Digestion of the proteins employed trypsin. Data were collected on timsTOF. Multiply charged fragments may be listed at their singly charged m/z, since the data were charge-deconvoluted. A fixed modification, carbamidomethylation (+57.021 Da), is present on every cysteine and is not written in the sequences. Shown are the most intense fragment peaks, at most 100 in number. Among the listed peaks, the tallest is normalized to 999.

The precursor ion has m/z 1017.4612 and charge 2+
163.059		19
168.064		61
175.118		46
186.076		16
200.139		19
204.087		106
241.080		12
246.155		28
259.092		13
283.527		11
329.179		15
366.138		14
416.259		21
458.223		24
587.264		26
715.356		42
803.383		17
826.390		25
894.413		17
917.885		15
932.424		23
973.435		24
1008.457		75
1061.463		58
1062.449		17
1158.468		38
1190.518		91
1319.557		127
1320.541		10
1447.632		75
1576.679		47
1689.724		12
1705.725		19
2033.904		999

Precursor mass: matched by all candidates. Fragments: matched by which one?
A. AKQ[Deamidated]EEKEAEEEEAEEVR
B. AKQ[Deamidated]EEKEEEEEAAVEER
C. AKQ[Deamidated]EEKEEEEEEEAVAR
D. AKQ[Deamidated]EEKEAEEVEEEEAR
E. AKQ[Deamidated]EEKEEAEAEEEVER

Best fit: C
b and y ions matched: 12 for A, 16 for B, 18 for C, 13 for D and 14 for E.

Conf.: 99%
Marked peaks: y1+ = 175.118, b2+ = 200.139, y2+ = 246.155, b3+ = 329.179, y4+ = 416.259, b4+ = 458.223, b5+ = 587.264, b6+ = 715.356, y7+ = 803.383, b7-H2O+ = 826.390, y15++ = 917.885, y8+ = 932.424, b8+ = 973.435, prec-H2O++ = 1008.457, y9+ = 1061.463, y10+ = 1190.518, y11+ = 1319.557, y12+ = 1447.632, y13+ = 1576.679, y14+ = 1705.725, prec+ = 2033.904